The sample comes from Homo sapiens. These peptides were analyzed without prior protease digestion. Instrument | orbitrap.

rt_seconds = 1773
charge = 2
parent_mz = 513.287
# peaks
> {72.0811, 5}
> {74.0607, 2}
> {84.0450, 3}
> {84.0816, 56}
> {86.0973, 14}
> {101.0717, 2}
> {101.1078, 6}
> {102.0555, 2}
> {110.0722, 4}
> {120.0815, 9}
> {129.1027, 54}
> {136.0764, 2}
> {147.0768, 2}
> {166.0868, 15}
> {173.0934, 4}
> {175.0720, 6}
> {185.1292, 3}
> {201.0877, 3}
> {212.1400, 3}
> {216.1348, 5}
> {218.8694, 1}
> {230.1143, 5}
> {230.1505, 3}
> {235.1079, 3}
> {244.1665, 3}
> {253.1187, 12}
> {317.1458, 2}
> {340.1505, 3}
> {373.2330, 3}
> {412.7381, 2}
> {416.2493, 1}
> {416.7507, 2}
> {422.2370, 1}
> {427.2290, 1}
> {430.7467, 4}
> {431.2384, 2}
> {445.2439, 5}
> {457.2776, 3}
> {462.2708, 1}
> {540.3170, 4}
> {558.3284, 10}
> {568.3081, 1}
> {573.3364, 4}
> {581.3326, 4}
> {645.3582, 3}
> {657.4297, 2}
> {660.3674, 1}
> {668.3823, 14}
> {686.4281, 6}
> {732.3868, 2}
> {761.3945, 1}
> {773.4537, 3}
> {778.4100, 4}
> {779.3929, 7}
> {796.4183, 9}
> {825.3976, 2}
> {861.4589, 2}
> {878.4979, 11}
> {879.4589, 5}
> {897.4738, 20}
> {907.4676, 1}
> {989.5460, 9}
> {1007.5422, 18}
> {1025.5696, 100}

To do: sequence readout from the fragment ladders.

Precursor record: m/z 513.287 | charge 2+ | neutral mass 1024.559 Da.

Start at 19.018 (water plus a proton) and follow the y series from the C-terminus:
y1 166.0868: +147.0690 = F
y2 253.1187: +87.0319 = S
y3 340.1505: +87.0318 = S
y5 581.3326: +241.1821 = possibly K + L/I
y7 796.4183: +215.0857 = possibly N + T, or Q + S
y8 897.4738: +101.0555 = T
Between the last y ion and the whole peptide (MH+): 128.09 = K

Stepping through the b ions from the N-terminus, beginning from a proton (1.007):
b2 230.1505: +229.1432 = possibly K + T
b4 445.2439: +215.0934 = possibly N + T, or Q + S
b5 573.3364: +128.0925 = K
b6 686.4281: +113.0917 = L/I
b7 773.4537: +87.0256 = S
Difference between MH+ less water and the last b ion: 234.10 = possibly A + Y, or F + S, or H + P

That gives KT[215.0934 Da]KLSSF; these steps do not settle the rest. Each L may be isoleucine.

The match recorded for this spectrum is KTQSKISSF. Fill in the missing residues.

215.0934 = QS (calculated 215.091)
Calculated mass 1024.555 Da; observed 1024.559 Da.

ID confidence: near certain
Annotated peaks:
1025.57: p
84.08: immonium K-NH3
897.47: y8
166.09: y1
86.10: immonium L/I
253.12: y2
796.42: y7
120.08: immonium F
779.39: y7-NH3
101.11: a1
686.43: b6
879.46: y8-H2O
445.24: b4
430.75: b8++
573.34: b5
581.33: y5
778.41: y7-H2O
212.14: b2-H2O
340.15: y3
457.28: int. QSKI
773.45: b7
84.05: immonium Q-NH3
235.11: y2-H2O
230.15: b2
74.06: immonium T
101.07: immonium Q
317.15: int. TQS
427.23: b4-H2O
422.24: b8-NH3++
416.25: int. SKIS